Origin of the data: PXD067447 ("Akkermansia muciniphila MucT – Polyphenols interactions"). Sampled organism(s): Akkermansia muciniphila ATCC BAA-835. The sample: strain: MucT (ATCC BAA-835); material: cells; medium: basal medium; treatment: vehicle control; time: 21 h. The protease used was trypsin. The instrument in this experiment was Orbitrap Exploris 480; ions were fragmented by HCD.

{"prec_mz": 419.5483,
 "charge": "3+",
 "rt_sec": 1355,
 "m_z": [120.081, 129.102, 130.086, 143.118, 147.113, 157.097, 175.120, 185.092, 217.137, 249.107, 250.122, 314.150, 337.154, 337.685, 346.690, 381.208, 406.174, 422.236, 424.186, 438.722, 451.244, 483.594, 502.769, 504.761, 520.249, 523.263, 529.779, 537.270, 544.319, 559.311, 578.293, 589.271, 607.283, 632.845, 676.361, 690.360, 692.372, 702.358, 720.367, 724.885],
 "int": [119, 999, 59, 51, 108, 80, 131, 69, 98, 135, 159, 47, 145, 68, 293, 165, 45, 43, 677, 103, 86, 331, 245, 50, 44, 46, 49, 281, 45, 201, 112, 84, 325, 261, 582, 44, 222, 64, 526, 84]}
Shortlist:
1. TFRDSLISSCK	0.99
Mods: none | Elemental formula: C53H89N15O18S | Error: -0.0 ppm | Explained intensity: 55% | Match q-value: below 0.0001 | Protein match: Uncharacterized protein (Amuc_1100, B2UR41) | Location: 109-119
Peaks accounted for: 120.08 immonium F | 129.10 y1-H2O | 130.09 y1-NH3 | 147.11 y1 | 250.12 y2 | 337.15 y3 | 406.17 y4-H2O | 424.19 y4 | 504.76 y9^2+ | 520.25 b4 | 537.27 y5 | 578.29 y10^2+ | 589.27 b5-H2O | 607.28 b5 | 692.37 a6 | 702.36 b6-H2O | 720.37 b6